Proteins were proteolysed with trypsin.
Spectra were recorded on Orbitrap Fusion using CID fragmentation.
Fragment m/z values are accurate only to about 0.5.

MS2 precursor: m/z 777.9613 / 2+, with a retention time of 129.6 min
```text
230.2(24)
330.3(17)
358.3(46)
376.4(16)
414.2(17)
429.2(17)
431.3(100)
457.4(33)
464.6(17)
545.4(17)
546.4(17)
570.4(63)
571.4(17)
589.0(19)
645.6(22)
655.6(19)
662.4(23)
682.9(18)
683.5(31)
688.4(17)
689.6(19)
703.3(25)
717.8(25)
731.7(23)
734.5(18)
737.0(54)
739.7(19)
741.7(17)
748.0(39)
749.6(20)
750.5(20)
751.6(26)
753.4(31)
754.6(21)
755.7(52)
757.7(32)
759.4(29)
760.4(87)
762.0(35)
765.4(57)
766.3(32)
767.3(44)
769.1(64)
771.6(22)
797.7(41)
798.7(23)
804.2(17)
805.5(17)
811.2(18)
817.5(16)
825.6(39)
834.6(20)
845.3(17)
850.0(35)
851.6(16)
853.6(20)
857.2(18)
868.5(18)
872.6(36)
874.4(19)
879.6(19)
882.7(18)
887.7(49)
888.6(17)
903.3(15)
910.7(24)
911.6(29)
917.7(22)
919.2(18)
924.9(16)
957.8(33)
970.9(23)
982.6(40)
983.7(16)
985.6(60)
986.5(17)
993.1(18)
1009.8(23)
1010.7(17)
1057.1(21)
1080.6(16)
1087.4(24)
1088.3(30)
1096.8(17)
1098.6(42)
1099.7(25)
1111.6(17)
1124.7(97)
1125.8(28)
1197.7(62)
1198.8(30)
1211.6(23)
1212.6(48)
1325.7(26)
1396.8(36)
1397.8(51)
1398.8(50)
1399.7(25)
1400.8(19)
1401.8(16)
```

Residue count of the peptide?
Residues: 12.

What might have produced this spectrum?
1. (+229.16)-QVIINLVDQAGR: high, 99%

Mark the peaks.
330.3: a1, 358.3: b1, 414.2: y4-NH3, 431.3: y4, 457.4: b2, 546.4: y5, 570.4: b3, 571.4: b3 isotope, 655.6: a4, 683.5: b4, 769.1: precursor-H2O^2, 797.7: b5, 798.7: b5 isotope, 872.6: y8, 910.7: b6, 985.6: y9, 986.5: y9 isotope, 1009.8: b7, 1010.7: b7 isotope, 1098.6: y10, 1099.7: y10 isotope, 1124.7: b8, 1125.8: b8 isotope, 1197.7: y11, 1198.8: y11 isotope

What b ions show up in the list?
b1, b2, b3, b4, b5, b6, b7 and b8.

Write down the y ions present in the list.
y4, y5, y8, y9, y10 and y11.

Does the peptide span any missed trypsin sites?
Zero missed sites.